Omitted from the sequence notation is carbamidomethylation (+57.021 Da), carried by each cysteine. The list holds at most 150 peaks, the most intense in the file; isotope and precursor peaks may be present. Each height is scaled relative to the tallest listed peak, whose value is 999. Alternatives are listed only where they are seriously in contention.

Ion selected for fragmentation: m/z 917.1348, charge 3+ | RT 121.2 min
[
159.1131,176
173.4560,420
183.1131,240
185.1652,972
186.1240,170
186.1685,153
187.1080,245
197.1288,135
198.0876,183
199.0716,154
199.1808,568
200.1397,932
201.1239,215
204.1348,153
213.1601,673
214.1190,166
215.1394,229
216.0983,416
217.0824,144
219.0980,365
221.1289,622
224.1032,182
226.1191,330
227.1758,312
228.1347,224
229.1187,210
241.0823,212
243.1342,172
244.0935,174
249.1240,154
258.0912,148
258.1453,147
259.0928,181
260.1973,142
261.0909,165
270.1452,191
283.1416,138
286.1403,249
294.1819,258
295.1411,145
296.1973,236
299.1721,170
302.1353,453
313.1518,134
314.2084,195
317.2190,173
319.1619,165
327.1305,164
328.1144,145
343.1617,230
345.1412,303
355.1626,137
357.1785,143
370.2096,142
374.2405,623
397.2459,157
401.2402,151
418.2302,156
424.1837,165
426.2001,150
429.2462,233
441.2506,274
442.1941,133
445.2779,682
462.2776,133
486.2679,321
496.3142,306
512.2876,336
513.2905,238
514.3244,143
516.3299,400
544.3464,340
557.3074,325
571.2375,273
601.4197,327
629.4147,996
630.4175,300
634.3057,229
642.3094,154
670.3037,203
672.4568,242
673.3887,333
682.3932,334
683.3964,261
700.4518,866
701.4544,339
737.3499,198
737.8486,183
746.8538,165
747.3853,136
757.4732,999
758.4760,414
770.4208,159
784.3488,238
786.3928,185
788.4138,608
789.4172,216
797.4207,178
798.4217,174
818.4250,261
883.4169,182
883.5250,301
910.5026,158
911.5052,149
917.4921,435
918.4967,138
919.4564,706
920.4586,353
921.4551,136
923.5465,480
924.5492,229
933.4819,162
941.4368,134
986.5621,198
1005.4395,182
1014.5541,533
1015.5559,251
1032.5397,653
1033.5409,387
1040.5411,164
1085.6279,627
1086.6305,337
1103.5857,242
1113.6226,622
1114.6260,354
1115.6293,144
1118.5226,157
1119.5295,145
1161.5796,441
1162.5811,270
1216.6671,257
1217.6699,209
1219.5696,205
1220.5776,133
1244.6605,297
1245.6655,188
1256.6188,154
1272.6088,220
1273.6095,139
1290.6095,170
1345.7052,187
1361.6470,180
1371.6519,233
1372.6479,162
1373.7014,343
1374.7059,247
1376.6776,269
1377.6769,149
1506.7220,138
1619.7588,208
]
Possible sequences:
* RFVLIAGPCVMESQELMDEVAGGIK (prob. 0.90)
Modifications: only the fixed ones | Theoretical neutral mass: 2748.3649 Da | Mass error: +6.4 ppm | Bonds covered: 18 of 24 | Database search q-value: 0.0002 | From protein: 2-dehydro-3-deoxyphosphooctonate aldolase (kdsA, Q8RE91) | Position in protein: 21-45 | Neutral mass: 2748.383 Da
Ions assigned: 757.4732 = b7; 629.4147 = b5; 700.4518 = b6; 919.4564 = y9; 445.2779 = y5; 1032.5397 = y10; 1085.6279 = a10; 374.2405 = y4; 1113.6226 = b10; 788.4138 = y8; 1014.5541 = b9; 1161.5796 = y11; 758.4760 = b7 M+1; 516.3299 = b4; 1033.5409 = y10 M+1; 1114.6260 = b10 M+1; 920.4586 = y9 M+1; 1373.7014 = b12; 544.3464 = y6; 701.4544 = b6 M+1; 1086.6305 = a10 M+1; 673.3887 = y7; 226.1191 = int AGP; 601.4197 = a5; 345.1412 = int ESQ; 630.4175 = b5 M+1; 1244.6605 = b11; 1162.5811 = y11 M+1; 1376.6776 = y13; 1015.5559 = b9 M+1; 1374.7059 = b12 M+1; 672.4568 = a6; 228.1347 = int VAG; 1272.6088 = y12-NH3; 789.4172 = y8 M+1; 986.5621 = a9; 1245.6655 = b11 M+1; 1345.7052 = a12; 786.3928 = b14-NH3²⁺; 159.1131 = y3²⁺; 317.2190 = y3; 299.1721 = int AGGI; 327.1305 = int ESQ-H2O; 1377.6769 = y13 M+1; 1115.6293 = b10 M+2; 357.1785 = int EVAG; 260.1973 = y2; 1273.6095 = y12-NH3 M+1; 921.4551 = y9 M+2
Probably mixed in: YSSLPSGHELNSFILGLYNVAGPGQK/3 at m/z 916.81, with 429.2462 = y4; 486.2679 = y5; 557.3074 = y6; 770.4208 = y8; 933.4819 = y9; 1103.5857 = y11; 1216.6671 = y12

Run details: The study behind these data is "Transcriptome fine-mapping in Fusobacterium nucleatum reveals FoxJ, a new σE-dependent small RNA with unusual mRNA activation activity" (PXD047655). Sample origin: Fusobacterium nucleatum subsp. nucleatum ATCC 23726. Conditions of this sample: strain: ATCC 23726; material: cells; genome: NZ_CP028109.1. The digest was prepared with trypsin. Mass spectrometer Orbitrap Fusion, fragmentation HCD.